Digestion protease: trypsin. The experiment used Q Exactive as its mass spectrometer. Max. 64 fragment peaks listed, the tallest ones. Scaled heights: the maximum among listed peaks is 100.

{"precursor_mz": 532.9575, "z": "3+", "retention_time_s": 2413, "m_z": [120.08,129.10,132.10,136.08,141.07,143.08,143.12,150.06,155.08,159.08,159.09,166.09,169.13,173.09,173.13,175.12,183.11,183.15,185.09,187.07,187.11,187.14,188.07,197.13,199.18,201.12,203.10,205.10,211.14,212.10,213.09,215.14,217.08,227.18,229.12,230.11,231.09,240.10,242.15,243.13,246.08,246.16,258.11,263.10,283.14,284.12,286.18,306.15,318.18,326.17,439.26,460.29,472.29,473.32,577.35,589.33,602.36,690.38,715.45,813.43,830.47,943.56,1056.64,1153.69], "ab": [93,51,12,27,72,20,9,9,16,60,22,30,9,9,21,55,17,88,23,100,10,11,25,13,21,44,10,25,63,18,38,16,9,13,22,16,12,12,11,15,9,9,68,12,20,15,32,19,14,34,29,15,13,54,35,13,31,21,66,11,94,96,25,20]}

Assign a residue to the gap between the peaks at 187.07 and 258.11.
The interval measures 71.04 and matches alanine (A), residue mass 71.04.

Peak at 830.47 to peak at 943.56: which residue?
For a gap of 113.09, the match is leucine or isoleucine (L/I), with residue mass 113.08.

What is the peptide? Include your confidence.
- ADAADPLLDLEGLKR, probability 0.99

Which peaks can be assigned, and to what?
175.12 -> y1, 473.32 -> y4, 602.36 -> y5, 715.45 -> y6, 830.47 -> y7, 943.56 -> y8, 1056.64 -> y9, 1153.69 -> y10, 577.35 -> y10^2, 187.07 -> b2, 258.11 -> b3, 240.10 -> b3-H2O, 159.08 -> a2, 230.11 -> a3, 284.12 -> internal ADP, 326.17 -> internal DPL, 439.26 -> internal DPLL

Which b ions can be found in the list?
b2 and b3.

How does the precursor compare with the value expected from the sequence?
Error in ppm: -0.8 (calculated m/z 532.9579).

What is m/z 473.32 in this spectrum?
The ion at m/z 473.32 is y4, corresponding to the last 4 residues (GLKR), charge 1+.

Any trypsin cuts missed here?
1; cleavage was missed after K14.